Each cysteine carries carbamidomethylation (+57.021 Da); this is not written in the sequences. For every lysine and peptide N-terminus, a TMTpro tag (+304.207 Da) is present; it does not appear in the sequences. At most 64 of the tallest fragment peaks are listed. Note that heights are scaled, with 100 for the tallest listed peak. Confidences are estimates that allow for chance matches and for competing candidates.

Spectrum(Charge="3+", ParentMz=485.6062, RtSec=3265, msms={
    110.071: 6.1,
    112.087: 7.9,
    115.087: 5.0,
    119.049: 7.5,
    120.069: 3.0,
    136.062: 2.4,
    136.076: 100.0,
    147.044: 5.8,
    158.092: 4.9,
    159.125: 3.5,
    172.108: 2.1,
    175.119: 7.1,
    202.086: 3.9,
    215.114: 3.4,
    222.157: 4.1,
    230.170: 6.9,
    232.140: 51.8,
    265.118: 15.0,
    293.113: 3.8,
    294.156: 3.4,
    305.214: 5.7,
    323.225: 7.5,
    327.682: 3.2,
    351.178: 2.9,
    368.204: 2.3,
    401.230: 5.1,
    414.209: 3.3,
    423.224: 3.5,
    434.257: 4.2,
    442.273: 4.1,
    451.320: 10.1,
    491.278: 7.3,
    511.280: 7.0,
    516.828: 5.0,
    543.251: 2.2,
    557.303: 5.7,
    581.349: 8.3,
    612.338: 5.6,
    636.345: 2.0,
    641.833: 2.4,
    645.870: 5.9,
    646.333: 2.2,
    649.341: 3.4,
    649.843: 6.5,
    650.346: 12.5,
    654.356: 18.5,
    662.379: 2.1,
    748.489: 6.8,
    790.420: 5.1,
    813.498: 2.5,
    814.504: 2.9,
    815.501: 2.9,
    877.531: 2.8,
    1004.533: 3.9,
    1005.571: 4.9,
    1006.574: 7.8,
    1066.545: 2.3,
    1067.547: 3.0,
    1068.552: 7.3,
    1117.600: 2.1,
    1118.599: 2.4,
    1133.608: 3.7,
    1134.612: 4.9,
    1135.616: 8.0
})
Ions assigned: y2 at 232.14, y6 at 654.36, immonium R-NH3 at 112.09, b2 at 491.28, y1 at 175.12, y10²⁺ at 511.28, whole tag at 305.21, y5 at 557.30, b9²⁺ at 612.34, b5²⁺ at 401.23, y1-NH3 at 158.09, b1 at 434.26, y10-NH3 at 1004.53, int(PPLD) at 423.22, y2-NH3 at 215.11, y6²⁺ at 327.68, int(GPGR) at 368.20, y6-H2O at 636.35
Sequence: EGPGRPPLDGR
Reliability: 0.99
Other possibilities: none found
Theoretical neutral mass: 1453.7962 Da
Intensity explained: 32%
Backbone bonds with an ion: 6 of 10
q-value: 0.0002
From protein: SR-related and CTD-associated factor 8 (SCAF8, Q9UPN6)
Organism: Homo sapiens
Residues whose order the peaks leave open: P3-R5, P7-D9

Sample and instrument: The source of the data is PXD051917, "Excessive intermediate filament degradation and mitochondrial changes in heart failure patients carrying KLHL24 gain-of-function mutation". Organism(s): Homo sapiens. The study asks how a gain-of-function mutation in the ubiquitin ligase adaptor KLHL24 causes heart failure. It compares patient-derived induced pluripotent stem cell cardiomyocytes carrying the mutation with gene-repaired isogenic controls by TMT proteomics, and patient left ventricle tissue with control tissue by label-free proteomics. Digestion of the proteins employed trypsin. Recorded with HCD fragmentation (instrument: Orbitrap Exploris 480).